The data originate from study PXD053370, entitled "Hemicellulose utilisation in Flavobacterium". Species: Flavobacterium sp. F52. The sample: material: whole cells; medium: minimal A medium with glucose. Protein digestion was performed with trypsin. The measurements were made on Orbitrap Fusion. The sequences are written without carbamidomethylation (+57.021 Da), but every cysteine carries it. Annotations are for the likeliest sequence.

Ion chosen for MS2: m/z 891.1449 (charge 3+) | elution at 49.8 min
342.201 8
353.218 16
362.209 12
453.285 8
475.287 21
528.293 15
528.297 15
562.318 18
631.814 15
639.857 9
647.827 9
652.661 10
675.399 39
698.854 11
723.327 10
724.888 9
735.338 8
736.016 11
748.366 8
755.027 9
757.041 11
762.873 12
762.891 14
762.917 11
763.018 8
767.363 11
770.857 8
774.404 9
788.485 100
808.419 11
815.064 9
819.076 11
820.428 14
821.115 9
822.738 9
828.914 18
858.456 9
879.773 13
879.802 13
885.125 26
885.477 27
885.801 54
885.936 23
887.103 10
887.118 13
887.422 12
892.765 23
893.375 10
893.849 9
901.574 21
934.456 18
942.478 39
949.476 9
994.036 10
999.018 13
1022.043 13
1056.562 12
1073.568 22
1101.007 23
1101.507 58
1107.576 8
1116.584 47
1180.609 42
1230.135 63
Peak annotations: 342.201 -> IVE internal, 475.287 -> y4, 528.297 -> b5, 562.318 -> y5, 647.827 -> b13^2, 675.399 -> y6, 762.891 -> b15-H2O^2, 788.485 -> y7, 820.428 -> y23^3, 828.914 -> b16^2, 885.477 -> p-NH3^3, 885.936 -> b17^2, 901.574 -> y8, 942.478 -> b18^2, 999.018 -> b19^2, 1022.043 -> y19^2, 1107.576 -> y21-NH3^2, 1180.609 -> y22^2, 1230.135 -> y23^2
Best match: VIVESTGEAHISATFNNIIISLTNK (prob. 99%)
Mods: none
Bond coverage: 11 of 24
Precursor neutral mass: 2670.413 Da
Residues whose order the peaks leave open: V1-I2, E4-S5, G7-A13, T14-N16, L22-K25